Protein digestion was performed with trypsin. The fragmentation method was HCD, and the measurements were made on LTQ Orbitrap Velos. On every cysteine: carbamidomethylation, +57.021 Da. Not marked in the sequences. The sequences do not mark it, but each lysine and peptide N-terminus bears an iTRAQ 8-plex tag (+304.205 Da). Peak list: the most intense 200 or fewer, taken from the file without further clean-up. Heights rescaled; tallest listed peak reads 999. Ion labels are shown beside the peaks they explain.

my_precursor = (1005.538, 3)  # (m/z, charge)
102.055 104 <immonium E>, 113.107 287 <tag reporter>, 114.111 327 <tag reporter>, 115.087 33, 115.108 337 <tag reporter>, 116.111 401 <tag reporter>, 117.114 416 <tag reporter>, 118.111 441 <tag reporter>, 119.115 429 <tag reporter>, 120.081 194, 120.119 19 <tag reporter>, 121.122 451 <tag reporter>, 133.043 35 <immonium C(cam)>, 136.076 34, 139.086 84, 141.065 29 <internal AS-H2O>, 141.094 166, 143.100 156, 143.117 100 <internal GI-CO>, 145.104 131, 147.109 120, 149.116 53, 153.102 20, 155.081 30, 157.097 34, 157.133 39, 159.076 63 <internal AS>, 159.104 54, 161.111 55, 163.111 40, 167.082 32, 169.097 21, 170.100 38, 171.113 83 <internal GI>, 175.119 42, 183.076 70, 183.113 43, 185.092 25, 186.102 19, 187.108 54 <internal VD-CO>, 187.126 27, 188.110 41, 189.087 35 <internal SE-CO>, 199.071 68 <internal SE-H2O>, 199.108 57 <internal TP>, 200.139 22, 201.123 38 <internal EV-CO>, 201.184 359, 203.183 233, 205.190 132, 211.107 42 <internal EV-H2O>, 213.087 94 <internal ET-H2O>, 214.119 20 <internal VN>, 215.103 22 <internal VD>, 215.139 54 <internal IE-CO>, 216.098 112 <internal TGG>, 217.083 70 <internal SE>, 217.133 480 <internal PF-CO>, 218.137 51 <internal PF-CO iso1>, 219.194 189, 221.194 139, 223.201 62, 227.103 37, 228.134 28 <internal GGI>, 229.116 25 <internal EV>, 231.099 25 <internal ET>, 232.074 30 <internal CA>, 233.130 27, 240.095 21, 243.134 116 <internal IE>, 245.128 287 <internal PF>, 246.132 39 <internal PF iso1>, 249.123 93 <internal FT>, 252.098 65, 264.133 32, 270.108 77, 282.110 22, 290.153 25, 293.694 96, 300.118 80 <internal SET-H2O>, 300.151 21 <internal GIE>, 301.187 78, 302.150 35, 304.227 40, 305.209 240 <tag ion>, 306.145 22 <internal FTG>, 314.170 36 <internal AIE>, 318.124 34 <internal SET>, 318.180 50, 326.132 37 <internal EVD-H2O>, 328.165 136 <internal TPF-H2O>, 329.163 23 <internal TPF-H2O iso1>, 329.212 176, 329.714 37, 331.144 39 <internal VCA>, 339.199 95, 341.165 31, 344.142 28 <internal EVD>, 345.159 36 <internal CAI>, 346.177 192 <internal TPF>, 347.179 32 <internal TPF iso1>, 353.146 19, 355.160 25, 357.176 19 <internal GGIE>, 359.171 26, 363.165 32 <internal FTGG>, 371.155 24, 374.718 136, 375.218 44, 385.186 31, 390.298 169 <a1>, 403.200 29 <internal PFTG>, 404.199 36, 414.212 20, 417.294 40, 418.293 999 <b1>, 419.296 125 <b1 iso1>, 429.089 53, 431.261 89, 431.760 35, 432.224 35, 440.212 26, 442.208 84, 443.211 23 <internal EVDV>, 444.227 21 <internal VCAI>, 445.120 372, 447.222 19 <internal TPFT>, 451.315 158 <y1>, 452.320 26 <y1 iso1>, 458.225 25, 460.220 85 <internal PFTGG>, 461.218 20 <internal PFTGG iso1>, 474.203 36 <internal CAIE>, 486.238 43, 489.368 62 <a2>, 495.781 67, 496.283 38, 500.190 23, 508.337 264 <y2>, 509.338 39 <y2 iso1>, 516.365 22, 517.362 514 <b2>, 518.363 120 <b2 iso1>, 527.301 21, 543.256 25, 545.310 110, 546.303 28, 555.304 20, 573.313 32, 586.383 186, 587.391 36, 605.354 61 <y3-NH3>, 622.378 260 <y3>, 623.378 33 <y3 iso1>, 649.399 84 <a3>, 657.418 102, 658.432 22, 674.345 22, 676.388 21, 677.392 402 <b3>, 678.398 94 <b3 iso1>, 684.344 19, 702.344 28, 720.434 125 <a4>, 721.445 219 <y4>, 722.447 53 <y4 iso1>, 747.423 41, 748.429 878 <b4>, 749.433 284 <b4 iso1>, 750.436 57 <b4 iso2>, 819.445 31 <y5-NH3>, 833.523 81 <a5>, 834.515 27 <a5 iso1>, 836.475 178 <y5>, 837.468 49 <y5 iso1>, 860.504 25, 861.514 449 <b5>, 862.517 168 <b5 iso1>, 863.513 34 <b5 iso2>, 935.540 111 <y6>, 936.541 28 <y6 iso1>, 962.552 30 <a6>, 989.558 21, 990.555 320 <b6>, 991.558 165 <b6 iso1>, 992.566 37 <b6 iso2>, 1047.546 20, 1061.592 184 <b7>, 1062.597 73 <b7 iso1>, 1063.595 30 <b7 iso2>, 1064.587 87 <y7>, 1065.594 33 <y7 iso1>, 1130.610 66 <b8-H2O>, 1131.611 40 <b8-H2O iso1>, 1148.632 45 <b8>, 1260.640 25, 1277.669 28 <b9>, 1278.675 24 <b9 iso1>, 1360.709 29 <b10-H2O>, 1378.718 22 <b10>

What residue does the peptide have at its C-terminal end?
Lysine, written K.

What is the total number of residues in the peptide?
A total of 23 residues.

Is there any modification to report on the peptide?
Negative.

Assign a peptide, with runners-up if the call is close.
{"IVCAIEASETPFTGGIEVDVNGK": "99%"}

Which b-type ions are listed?
b1, b2, b3, b4, b5, b6, b7, b8, b9 and b10.